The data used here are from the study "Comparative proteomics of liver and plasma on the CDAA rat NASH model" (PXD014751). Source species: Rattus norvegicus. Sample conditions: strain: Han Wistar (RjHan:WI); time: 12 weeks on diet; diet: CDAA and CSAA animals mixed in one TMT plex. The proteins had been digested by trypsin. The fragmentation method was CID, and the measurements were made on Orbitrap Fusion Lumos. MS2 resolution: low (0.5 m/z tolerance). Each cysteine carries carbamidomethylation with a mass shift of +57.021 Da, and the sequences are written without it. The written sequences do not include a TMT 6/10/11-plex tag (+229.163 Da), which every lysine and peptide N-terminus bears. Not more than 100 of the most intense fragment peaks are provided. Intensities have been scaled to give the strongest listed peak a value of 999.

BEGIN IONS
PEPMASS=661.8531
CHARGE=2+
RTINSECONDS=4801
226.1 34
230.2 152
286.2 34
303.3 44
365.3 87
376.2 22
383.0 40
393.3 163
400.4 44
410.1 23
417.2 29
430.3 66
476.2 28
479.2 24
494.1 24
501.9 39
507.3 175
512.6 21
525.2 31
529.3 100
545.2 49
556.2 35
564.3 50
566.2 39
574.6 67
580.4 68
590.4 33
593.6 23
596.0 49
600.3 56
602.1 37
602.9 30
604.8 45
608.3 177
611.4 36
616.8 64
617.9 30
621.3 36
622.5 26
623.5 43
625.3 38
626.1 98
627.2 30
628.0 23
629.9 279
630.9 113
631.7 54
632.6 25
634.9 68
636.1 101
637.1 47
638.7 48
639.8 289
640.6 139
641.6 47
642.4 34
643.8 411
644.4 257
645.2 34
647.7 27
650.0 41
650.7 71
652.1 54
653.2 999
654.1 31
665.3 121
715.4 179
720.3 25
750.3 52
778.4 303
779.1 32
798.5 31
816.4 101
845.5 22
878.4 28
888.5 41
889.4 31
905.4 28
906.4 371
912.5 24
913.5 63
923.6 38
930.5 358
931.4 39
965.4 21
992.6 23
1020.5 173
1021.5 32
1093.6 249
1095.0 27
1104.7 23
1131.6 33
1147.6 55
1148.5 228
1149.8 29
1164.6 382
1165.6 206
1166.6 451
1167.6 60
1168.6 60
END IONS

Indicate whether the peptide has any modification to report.
Modifications to report: none.

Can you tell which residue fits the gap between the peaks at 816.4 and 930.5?
The distance between the peaks is 114.1, which fits the residue mass of asparagine (N), 114.0.

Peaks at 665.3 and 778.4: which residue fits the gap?
Spacing 113.1 -> leucine or isoleucine (L/I), residue mass 113.1.

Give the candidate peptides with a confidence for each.
  YNTGLQNQR (prob. 0.99)

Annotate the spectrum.
653.2 -> p-H2O 2+, 906.4 -> b_6, 930.5 -> y_8, 778.4 -> b_5, 1148.5 -> b_8, 715.4 -> y_6, 608.3 -> b_3, 507.3 -> b_2, 1020.5 -> b_7, 393.3 -> b_1, 665.3 -> b_4, 816.4 -> y_7, 365.3 -> a_1, 580.4 -> a_3, 913.5 -> y_8-NH3, 545.2 -> y_4, 303.3 -> y_2, 888.5 -> b_6-H2O, 931.4 -> y_8 isotope, 590.4 -> b_3-H2O, 1131.6 -> b_8-NH3, 1021.5 -> b_7 isotope, 798.5 -> y_7-H2O, 417.2 -> y_3, 912.5 -> y_8-H2O, 479.2 -> a_2